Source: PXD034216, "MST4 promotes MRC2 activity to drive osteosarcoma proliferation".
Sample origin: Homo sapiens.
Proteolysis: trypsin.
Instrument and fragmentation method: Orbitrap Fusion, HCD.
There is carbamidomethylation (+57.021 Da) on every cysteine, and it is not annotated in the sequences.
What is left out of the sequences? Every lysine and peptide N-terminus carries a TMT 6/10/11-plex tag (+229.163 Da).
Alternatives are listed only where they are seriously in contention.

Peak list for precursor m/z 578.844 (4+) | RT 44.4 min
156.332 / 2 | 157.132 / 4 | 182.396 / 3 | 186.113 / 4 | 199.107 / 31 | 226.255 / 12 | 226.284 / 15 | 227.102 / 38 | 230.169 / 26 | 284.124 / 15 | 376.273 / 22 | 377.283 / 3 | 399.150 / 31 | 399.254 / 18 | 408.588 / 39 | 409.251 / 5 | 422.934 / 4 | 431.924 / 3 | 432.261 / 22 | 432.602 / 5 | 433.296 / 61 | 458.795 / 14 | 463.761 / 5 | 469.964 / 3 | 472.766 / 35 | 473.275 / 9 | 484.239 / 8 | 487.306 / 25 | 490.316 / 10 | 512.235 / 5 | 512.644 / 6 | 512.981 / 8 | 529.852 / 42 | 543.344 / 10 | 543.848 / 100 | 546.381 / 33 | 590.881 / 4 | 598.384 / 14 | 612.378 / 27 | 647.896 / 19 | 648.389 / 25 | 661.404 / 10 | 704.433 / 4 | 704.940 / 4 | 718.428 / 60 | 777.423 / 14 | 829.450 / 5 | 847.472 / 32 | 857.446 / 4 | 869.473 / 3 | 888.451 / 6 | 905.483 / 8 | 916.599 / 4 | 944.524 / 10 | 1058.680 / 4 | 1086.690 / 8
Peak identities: 376.273 = y1 | 490.316 = y2 | 648.389 = y4 | 777.423 = y5 | 905.483 = y6 | 916.599 = b4 | 458.795 = b4^2 | 487.306 = b5^2 | 1086.690 = b6 | 543.848 = b6^2 | 612.378 = b7^2 | 408.588 = b7^3 | 647.896 = b8^2 | 432.261 = b8^3 | 704.433 = b9^2 | 469.964 = b9^3 | 512.644 = b10^3 | 888.451 = y6-17 | 230.169 = tag ion | 512.981 = b10^3 M+1 | 704.940 = b9^2 M+1
Top candidate: KITDGLHALQEASNK
P(correct): 0.99
Mods: only the fixed ones
Calculated mass: 2311.3468 Da
Explained intensity: 42%
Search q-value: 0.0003
From protein: Structural maintenance of chromosomes protein 2 (SMC2, O95347)
Position in protein: 354-368
Species: Homo sapiens
Residues the ladder does not order: K1-D4, A12-S13